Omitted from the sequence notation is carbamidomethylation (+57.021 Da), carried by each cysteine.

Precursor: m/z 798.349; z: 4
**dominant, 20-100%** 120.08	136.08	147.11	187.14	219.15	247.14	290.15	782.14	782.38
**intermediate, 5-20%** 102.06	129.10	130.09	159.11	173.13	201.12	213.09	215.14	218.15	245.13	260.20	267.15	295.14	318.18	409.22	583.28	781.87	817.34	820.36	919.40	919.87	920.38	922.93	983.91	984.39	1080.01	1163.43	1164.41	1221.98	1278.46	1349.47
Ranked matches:
1. AAFFVTLDETEEGYRSEDPDTSM[Oxidation]DSYAK 60%
Measured neutral mass: 3189.367 Da
Ion assignments: Imm-E 102.06; Imm-F 120.08; y1-H2O 129.10; y1-NH3 130.09; Imm-Y 136.08; y1 147.11; y2-NH3 201.12; y2 218.15; b3 290.15; y5 583.28; y7 817.34; y17^2 983.91

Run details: Origin (species): Homo sapiens. Recorded for this sample: method: Q Exactive, LC-MS/MS. enzyme=trypsin. Spectra were acquired by HCD fragmentation.